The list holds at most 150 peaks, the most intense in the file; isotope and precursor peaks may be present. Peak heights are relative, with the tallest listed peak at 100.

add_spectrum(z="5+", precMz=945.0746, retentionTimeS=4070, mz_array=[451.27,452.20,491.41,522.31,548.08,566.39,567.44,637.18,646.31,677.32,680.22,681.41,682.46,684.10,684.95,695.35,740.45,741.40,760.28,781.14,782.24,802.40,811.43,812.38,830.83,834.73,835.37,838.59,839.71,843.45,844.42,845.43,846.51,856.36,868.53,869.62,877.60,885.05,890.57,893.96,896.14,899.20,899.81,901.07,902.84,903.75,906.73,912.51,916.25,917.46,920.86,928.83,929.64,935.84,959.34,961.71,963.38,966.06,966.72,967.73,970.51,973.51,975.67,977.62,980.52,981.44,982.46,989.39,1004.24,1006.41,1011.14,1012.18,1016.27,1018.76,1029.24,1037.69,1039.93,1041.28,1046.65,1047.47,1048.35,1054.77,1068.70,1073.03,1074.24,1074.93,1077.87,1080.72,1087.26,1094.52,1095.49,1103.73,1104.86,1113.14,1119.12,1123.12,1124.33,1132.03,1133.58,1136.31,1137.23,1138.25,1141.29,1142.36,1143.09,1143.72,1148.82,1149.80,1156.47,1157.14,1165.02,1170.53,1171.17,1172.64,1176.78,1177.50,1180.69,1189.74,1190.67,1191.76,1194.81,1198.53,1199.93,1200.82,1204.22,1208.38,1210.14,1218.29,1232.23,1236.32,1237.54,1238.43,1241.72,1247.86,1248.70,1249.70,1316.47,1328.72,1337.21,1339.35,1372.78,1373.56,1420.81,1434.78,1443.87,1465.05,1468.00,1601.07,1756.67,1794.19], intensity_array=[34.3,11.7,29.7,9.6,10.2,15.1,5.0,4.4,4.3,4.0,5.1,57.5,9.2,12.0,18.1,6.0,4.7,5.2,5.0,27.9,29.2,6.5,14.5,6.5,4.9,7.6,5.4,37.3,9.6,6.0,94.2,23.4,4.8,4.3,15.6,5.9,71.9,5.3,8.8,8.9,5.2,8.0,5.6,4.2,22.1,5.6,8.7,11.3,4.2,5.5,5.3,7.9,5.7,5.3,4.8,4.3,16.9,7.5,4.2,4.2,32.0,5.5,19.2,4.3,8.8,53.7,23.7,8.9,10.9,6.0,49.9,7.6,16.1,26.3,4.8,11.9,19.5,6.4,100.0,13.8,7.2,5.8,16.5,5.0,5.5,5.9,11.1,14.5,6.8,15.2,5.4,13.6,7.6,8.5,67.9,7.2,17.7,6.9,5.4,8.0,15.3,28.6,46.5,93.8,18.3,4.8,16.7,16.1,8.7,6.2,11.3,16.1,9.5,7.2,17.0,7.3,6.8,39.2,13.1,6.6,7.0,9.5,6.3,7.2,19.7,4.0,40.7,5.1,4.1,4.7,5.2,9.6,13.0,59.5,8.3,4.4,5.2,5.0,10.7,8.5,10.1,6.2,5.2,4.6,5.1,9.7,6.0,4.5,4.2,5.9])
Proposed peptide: [TMTpro]-FGTEELFK[TMTpro]DEATDGGGDNK[TMTpro]EGEDSSVIHYDDK[TMTpro]
Confidence: secure
Modified residues: a TMTpro tag on the N-terminus, a TMTpro tag on K8, a TMTpro tag on K19 and a TMTpro tag on K32
Theoretical neutral mass: 4720.3410 Da
Share of listed intensity explained: 43%
Bond coverage: 16 of 31
Taxon: Homo sapiens
Precursor neutral mass: 4720.337 Da
Order not fixed by the main ion series: F1-E5, L6-K8, E10-D13, N18-K19, G21-E22, S24-V26, I27-H28
What each peak is: y1 451.27, y2 566.39, y3 681.41, y4 844.42, y6 1094.52, y19(3+) 877.60, y23(3+) 1016.27, b5 868.53, b8(2+) 781.14, b9(2+) 838.59, b13(2+) 1046.65, b15(2+) 1103.73, b16(2+) 1132.03, b17(2+) 1189.74, b19(3+) 975.67, b20(3+) 1018.76, b22(3+) 1080.72, b23(3+) 1119.12, b26(3+) 1210.14, y5(2+) or b6(2+) 491.41, b6-H2O or y5-H2O 963.38, y5 or b6 981.44, b21(3+) or b13-H2O(2+) 1037.69, y26(3+) or b27(3+) 1247.86, y2+i 567.44, y3+i 682.46, y4+i 845.43, b5+i 869.62, y6+i 1095.49

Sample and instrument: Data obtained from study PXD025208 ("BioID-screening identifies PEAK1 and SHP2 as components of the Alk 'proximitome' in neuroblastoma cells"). The sample material stems from Homo sapiens. Sample details: strain: neuroblastoma cell line expressing inducible ALK-BirA*; material: cells; extract: streptavidin pull-down of biotinylated proteins. Digestion of the proteins employed trypsin. Fragment spectra were generated by CID and measured on Orbitrap Fusion Lumos. Fragment masses are of low resolution, good to about 0.5 m/z.